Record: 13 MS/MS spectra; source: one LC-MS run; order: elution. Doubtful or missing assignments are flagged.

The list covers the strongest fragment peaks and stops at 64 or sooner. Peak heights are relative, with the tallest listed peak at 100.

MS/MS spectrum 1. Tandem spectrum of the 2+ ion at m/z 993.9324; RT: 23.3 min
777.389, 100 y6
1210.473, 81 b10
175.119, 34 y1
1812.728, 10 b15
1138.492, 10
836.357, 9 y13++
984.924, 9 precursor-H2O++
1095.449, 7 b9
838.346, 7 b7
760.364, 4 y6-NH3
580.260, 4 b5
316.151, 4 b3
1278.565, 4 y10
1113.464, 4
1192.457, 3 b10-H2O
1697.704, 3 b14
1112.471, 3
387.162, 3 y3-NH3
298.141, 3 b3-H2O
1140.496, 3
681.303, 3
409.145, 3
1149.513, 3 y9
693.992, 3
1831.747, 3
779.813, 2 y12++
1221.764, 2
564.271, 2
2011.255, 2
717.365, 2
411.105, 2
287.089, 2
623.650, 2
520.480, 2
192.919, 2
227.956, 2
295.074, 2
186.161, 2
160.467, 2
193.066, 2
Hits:
#1 VSEIEEEQEDPYLNDR with a sodium ion in place of a proton (+21.982 Da); the site is not settled	probable, 90%

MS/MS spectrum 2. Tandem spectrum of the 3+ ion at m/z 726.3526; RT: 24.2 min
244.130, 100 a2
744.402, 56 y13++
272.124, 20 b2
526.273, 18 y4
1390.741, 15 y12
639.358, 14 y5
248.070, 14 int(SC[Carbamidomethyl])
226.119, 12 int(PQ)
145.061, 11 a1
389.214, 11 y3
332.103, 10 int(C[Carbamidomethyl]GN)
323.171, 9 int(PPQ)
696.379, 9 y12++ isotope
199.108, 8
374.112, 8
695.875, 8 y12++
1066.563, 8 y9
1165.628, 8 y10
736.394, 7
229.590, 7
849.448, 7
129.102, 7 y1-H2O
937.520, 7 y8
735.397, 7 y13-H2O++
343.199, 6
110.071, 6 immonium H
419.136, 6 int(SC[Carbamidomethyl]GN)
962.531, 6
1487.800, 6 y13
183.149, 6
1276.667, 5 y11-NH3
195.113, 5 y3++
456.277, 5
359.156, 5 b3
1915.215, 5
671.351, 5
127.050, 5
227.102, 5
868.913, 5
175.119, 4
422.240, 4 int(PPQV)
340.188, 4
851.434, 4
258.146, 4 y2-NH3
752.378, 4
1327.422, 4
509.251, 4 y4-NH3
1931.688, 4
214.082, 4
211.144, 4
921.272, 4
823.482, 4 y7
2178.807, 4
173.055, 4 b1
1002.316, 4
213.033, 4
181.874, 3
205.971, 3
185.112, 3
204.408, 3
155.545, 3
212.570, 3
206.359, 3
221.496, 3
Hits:
#1 [Carbamidomethyl]-DVSC[Carbamidomethyl]GNPPQVENAIIHNQK	likely, 70%
#2 D[Carbamidomethyl]VSC[Carbamidomethyl]GNPPQVENAIIHNQK	unlikely, 20%
Same sequence; the site is what is uncertain.

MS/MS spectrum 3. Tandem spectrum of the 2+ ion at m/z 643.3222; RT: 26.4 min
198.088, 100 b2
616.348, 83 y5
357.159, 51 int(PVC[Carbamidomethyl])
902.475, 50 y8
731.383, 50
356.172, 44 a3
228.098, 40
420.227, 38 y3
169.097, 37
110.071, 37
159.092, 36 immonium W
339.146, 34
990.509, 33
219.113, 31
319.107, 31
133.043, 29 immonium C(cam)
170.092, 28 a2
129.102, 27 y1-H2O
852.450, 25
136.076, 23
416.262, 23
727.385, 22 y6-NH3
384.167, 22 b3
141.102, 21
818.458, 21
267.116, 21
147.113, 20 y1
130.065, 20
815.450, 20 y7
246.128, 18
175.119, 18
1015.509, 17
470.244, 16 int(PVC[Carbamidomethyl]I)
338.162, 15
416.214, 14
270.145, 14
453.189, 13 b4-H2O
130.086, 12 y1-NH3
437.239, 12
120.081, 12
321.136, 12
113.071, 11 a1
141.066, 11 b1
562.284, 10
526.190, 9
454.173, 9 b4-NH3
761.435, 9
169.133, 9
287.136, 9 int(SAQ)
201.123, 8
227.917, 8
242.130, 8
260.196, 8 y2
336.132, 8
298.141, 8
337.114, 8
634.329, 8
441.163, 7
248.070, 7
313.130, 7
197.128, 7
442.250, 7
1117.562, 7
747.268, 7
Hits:
#1 [Delta:H(2)C(2)]-NGWSAQPVC[Carbamidomethyl]IK	probable, 85%
#2 something else	unlikely, 15%
Modified residues: an acetaldehyde adduct on the N-terminus and carbamidomethylation on C9 | Bond coverage: 8 of 10 | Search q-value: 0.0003

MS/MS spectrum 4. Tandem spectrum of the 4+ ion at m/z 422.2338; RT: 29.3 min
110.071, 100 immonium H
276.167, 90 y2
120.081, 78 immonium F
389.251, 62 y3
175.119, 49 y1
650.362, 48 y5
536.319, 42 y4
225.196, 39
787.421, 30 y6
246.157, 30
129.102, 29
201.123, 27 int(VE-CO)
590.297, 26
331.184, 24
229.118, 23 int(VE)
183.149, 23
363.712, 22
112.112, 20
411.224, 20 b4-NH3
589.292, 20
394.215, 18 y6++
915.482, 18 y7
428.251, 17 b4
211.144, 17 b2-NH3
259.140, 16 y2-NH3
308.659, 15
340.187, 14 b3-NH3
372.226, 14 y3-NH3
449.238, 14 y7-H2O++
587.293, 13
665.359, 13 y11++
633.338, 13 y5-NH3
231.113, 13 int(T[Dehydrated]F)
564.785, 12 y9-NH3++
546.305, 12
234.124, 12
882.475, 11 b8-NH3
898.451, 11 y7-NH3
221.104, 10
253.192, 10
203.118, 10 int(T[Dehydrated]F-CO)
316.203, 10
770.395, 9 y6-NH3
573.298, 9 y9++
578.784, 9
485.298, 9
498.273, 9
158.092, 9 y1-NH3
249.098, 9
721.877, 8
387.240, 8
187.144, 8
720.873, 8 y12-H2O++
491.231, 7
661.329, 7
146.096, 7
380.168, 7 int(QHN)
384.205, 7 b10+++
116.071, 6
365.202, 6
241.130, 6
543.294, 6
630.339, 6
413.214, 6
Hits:
#1 KVEALT[Dehydrated]FQHNFLTR	probable, 85%
#2 something else	unlikely, 15%
Modified residues: dehydration on T6 | Formula: C78H120N22O20 | Bond coverage: 10 of 13 | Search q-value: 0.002

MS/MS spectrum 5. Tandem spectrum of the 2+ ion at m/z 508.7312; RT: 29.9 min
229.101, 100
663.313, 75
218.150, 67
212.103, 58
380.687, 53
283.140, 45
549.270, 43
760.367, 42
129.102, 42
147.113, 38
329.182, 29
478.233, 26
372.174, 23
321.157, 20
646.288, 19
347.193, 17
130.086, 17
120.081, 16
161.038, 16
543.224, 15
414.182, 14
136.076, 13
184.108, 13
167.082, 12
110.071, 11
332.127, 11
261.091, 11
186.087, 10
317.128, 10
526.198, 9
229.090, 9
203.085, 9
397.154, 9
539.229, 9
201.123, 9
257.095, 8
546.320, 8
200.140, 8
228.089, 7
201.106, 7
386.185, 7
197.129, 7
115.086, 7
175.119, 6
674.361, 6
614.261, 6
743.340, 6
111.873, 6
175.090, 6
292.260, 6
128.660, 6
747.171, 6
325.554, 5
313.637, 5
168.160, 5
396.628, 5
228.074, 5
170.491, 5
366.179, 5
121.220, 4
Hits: unassigned

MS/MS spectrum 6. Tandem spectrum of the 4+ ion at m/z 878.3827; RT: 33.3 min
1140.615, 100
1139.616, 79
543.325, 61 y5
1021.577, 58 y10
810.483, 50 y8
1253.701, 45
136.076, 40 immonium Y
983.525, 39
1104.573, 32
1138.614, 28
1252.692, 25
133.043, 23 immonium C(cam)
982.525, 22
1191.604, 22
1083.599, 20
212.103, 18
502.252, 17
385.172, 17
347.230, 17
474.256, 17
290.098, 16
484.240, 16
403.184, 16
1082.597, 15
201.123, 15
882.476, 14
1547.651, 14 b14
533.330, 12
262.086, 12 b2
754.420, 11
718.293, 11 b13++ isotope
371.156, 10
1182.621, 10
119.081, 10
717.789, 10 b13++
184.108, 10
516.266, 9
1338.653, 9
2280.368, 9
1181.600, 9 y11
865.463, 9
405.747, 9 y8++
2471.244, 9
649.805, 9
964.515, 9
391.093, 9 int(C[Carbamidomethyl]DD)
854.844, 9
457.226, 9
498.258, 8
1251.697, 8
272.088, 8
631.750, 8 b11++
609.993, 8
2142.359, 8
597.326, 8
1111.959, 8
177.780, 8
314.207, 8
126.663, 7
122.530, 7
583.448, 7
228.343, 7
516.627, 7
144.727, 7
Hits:
#1 TC[Carbamidomethyl]QGN[Deamidated]GRWDGETAIC[Carbamidomethyl]DDGATYC[Carbamidomethyl]PNPGIPLGTR	probable, 85%
#2 something else	unlikely, 15%
Modified residues: carbamidomethylation on C2, deamidation on N5, carbamidomethylation on C15 and carbamidomethylation on C22 | Formula: C144H220N44O53S3 | Bond coverage: 8 of 31

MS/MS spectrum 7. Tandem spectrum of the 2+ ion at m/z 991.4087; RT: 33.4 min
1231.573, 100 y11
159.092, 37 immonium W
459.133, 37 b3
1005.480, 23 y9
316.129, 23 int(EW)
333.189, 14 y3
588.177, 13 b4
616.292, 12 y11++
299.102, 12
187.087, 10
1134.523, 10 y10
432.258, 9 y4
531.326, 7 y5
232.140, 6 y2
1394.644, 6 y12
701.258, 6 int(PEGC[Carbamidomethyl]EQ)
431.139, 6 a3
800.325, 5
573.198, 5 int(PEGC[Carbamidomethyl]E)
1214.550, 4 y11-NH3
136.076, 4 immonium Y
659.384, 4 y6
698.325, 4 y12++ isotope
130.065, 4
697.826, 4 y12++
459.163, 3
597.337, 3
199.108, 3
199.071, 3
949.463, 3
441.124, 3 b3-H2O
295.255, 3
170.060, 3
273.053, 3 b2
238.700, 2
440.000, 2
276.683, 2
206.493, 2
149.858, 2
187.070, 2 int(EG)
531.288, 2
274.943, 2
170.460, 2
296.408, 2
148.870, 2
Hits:
#1 C[Pyro-carbamidomethyl]EWEYPEGC[Carbamidomethyl]EQVVTGR	likely, 75%
#2 something else	unlikely, 25%

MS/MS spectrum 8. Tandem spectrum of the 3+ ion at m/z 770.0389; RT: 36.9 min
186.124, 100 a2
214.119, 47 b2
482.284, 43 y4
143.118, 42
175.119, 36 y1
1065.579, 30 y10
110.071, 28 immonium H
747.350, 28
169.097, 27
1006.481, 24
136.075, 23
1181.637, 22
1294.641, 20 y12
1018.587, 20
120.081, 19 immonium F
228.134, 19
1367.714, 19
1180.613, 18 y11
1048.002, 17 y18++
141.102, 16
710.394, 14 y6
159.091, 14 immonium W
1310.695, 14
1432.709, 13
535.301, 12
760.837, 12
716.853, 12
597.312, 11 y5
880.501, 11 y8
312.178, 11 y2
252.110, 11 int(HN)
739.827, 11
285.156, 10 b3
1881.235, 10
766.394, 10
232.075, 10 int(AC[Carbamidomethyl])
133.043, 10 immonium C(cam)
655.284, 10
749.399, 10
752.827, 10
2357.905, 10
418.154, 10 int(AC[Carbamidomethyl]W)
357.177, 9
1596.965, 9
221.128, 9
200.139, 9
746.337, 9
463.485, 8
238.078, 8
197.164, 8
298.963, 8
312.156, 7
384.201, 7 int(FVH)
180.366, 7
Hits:
#1 NVAC[Carbamidomethyl]WFVHNN[Deamidated]GQGLIDGIHR	confident, 98%
Modified residues: carbamidomethylation on C4 and deamidation on N10 | Formula: C101H150N32O29S | Bond coverage: 11 of 19 | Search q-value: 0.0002

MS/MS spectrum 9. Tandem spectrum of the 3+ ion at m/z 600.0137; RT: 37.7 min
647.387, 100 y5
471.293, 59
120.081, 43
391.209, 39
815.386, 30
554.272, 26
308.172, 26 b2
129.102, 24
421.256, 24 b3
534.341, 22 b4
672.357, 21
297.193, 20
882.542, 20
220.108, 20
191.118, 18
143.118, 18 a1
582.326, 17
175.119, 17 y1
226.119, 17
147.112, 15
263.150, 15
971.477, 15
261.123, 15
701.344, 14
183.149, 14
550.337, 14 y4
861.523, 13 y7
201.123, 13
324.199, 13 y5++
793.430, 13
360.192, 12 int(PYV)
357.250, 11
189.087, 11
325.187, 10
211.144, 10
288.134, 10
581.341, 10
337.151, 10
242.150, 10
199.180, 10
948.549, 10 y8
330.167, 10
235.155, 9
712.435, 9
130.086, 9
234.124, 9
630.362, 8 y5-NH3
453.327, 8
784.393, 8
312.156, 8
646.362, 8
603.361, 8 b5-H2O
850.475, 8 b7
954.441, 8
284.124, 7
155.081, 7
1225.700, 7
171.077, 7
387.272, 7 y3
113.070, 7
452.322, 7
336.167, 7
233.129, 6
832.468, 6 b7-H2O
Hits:
#1 [Carbamidomethyl]-IHLISTQSTIPYVLR	possible, 45%
#2 IH[Carbamidomethyl]LISTQSTIPYVLR	unlikely, 25%
#3 something else	unlikely, 30%
Same sequence; the site is what is uncertain.

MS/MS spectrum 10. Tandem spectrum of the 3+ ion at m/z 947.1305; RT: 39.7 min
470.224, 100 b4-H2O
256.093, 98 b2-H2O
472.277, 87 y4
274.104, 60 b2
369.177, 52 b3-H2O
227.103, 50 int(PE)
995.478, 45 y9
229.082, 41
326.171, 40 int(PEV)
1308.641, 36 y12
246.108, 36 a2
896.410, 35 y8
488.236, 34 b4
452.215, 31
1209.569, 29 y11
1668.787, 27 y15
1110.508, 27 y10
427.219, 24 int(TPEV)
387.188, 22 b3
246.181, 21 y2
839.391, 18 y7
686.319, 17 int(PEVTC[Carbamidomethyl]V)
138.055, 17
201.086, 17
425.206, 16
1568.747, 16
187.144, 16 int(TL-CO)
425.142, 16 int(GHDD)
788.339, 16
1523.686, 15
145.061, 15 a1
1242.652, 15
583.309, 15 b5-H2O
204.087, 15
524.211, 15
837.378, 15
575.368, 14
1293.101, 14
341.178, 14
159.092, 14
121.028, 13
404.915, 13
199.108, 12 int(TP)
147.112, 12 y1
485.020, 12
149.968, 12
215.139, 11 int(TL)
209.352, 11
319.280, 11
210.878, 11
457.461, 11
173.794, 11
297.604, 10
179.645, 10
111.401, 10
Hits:
#1 [Carbamidomethyl]-DTLTISGTPEVTC[Carbamidomethyl]VVVDVGHDDPEVK	likely, 70%
#2 something else	unlikely, 30%

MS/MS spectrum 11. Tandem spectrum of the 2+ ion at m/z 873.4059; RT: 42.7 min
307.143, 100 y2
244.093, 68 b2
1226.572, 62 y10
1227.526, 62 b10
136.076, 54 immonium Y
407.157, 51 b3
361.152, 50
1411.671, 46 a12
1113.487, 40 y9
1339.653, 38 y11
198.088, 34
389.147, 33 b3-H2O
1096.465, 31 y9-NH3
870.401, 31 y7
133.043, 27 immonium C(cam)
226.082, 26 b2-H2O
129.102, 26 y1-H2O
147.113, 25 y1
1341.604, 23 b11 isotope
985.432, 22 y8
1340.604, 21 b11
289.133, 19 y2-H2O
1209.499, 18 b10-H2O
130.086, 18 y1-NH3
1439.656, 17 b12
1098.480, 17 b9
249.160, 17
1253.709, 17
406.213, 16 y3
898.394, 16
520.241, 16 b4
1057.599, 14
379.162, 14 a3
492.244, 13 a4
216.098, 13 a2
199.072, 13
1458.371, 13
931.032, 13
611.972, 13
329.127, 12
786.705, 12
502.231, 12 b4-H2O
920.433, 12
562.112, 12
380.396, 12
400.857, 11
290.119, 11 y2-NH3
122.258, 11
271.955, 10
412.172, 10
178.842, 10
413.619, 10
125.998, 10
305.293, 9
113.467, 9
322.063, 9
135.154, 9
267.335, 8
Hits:
#1 ENYLIQDAEEIVC[Carbamidomethyl]K, carrying a sodium ion in place of a proton (+21.982 Da) at an undetermined site	probable, 90%

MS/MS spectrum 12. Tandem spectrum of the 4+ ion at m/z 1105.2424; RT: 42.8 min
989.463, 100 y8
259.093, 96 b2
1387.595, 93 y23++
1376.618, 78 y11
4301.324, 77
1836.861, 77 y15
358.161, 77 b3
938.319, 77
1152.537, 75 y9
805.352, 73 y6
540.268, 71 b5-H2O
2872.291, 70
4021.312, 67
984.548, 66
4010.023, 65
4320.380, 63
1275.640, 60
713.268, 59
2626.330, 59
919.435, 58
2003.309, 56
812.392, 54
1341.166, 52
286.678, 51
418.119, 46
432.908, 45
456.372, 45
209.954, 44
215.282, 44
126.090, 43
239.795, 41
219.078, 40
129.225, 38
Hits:
#1 EEVVTVGNSVDQGLSQPTDDSC[Carbamidomethyl]FDPYTVSHYAIGEEWER selected as M+2	unlikely, 30%
#2 EEVVTVGN[Deamidated]SVDQGLSQPTDDSC[Carbamidomethyl]FDPYTVSHYAIGEEWER selected as M+1	unlikely, 20%
#3 EEVVTVGNSVDQ[Deamidated]GLSQPTDDSC[Carbamidomethyl]FDPYTVSHYAIGEEWER selected as M+1	unlikely, 5%
#4 something else	possible, 45%
The extra dalton could be deamidation or an isotope peak.

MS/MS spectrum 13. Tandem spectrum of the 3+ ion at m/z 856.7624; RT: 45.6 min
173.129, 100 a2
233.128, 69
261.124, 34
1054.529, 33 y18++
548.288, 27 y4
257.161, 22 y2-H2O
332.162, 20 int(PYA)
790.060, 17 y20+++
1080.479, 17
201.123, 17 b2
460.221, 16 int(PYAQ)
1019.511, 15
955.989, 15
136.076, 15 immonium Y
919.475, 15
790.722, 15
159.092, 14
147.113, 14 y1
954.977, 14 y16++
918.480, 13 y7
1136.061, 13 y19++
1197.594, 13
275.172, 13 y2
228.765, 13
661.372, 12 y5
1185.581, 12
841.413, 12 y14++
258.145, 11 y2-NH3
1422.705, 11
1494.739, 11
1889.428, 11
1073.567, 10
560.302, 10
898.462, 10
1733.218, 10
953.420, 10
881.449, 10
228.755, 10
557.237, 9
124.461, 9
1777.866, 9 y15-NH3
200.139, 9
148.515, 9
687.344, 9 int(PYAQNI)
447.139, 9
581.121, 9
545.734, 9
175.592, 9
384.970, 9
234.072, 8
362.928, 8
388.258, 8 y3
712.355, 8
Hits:
#1 SLPYAQNIQDQLSGLQELC[Carbamidomethyl]LQK plus a sodium ion in place of a proton (+21.982 Da), site not determined	probable, 90%

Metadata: The protease used was trypsin. MS/MS acquired on Q Exactive.